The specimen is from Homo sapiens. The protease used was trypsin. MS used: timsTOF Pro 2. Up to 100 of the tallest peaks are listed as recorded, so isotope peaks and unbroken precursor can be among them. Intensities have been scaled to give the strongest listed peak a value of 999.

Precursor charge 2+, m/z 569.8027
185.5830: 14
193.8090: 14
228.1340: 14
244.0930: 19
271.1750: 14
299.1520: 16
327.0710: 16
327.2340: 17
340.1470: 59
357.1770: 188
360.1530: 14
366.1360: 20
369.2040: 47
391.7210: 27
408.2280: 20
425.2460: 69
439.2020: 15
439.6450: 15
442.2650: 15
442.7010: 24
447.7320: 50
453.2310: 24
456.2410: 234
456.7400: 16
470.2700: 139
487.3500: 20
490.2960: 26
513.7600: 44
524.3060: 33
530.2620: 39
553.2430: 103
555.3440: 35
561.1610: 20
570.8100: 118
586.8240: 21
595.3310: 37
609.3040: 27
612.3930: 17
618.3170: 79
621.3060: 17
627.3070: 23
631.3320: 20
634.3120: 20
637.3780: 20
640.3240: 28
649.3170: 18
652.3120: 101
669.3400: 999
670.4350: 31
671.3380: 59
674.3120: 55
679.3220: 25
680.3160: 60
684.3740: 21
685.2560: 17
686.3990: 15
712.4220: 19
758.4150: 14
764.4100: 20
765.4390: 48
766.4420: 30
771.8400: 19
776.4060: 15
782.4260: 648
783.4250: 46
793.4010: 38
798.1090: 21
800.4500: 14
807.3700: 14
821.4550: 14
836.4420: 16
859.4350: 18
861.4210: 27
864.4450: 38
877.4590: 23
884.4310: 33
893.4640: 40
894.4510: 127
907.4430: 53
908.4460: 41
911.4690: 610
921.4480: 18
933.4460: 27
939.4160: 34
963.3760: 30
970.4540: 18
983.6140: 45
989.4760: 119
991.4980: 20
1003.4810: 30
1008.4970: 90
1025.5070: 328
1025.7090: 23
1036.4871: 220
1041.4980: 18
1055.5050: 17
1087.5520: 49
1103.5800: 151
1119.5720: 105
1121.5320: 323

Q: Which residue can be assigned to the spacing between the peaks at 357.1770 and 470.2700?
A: A difference of 113.0930 is observed; it matches leucine or isoleucine (L/I), residue mass 113.0841.

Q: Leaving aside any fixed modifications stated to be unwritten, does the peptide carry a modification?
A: None.

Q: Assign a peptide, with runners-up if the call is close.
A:
* LNELVNSHGR - high, 99%

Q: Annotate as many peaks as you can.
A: b2 (228.1340); int(NE) (244.0930); b3-NH3 (340.1470); b3 (357.1770); y3 (369.2040); y7++ (391.7210); y4-NH3 (439.2020); a4 (442.2650); y8-NH3++ (447.7320); b4-NH3 (453.2310); y8++ (456.2410); y8++ 13C (456.7400); b4 (470.2700); y5-NH3 (553.2430); y6-NH3 (652.3120); y6 (669.3400); y7-H2O (764.4100); y7 (782.4260); y7 13C (783.4250); y8-H2O (893.4640); y8-NH3 (894.4510); y8 (911.4690); y9-NH3 (1008.4970); y9 (1025.5070)